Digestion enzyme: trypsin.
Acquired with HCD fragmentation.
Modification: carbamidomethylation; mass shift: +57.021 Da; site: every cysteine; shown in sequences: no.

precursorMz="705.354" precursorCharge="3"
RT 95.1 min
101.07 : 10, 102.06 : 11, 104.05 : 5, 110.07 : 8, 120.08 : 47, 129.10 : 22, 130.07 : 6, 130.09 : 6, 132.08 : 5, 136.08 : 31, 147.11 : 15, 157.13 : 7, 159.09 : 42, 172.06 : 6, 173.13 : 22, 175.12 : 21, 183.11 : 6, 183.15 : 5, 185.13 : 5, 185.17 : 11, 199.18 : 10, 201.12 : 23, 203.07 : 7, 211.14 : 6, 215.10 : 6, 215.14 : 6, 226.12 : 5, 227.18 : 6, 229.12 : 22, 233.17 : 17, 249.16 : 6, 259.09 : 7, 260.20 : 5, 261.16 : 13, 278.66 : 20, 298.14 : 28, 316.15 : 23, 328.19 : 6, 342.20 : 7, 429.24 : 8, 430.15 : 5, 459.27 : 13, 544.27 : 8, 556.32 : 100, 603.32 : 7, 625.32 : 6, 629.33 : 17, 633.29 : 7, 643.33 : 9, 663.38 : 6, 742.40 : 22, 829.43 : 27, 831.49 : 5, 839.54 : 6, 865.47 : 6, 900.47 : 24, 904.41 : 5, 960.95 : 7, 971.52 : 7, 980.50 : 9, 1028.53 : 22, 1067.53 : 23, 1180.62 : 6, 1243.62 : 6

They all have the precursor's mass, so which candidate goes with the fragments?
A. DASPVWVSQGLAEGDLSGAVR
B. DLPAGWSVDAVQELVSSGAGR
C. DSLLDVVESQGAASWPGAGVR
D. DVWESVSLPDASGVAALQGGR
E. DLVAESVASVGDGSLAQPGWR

Selected: C, DSLLDVVESQGAASWPGAGVR.

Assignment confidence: confident
Labelled peaks:
mz,ion
175.12,y1
459.27,y5
556.32,y6
278.66,y6++
900.47,y9
971.52,y10
1028.53,y11
1243.62,y13
203.07,b2
316.15,b3
429.24,b4
544.27,b5
643.33,b6
742.40,b7
298.14,b3-H2O
625.32,b6-H2O
173.13,int. SL-CO
183.11,int. SL-H2O
199.18,int. LL-CO
201.12,int. SL
215.10,int. DV
226.12,int. PGA
227.18,int. LL
229.12,int. LD
328.19,int. LDV
342.20,int. LLD
101.07,immonium Q
102.06,immonium E
159.09,immonium W